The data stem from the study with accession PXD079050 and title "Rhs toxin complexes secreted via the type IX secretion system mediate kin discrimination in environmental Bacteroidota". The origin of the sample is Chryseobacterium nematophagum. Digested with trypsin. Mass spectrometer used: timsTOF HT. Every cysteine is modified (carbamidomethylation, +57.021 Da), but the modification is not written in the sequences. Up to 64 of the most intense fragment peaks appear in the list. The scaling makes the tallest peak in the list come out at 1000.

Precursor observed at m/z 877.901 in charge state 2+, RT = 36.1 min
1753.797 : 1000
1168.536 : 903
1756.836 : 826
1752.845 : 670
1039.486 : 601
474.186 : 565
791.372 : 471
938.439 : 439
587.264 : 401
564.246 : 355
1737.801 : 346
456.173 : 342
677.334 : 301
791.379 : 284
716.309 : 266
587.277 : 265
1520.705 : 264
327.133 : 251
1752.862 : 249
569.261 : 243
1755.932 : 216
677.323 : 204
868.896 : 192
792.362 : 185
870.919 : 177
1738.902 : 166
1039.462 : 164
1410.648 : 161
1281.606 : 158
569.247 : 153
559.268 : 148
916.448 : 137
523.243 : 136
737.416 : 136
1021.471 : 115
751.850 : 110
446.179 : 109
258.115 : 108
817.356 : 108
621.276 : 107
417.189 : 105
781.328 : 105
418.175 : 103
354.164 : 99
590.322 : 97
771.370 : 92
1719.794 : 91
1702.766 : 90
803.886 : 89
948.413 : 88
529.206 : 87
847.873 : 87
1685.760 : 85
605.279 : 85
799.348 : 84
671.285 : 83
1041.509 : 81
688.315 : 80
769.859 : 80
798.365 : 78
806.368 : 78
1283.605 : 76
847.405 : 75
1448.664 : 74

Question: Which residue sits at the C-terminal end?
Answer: Lysine, written K.

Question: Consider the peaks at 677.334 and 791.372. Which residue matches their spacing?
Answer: The match is asparagine (N): gap 114.038, residue mass 114.043.

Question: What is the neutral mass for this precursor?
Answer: Result 1753.787 Da; calc: (m/z − 1.00728) × 2.

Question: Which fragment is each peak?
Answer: 1168.536 = y9 | 1039.486 = y8 | 474.186 = b4 | 791.372 = y6 | 938.439 = y7 | 587.264 = b5 | 564.246 = y4 | 456.173 = b4-18 | 677.334 = y5 | 716.309 = b6 | 1520.705 = y12-18 | 327.133 = b3-18 | 569.261 = b5-18 | 868.896 = precursor-18(2+) | 1410.648 = y11 | 1281.606 = y10 | 559.268 = a5 | 1021.471 = y8-18 | 817.356 = b7 | 417.189 = y3-18 | 418.175 = y3-17 | 799.348 = b7-18 | 688.315 = a6 | 769.859 = y12(2+) | 1448.664 = b12

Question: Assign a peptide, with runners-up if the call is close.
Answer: {"ESQEIETFNLEQCK": "very strong"}

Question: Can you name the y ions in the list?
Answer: y4, y5, y6, y7, y8, y9, y10, y11 and y12.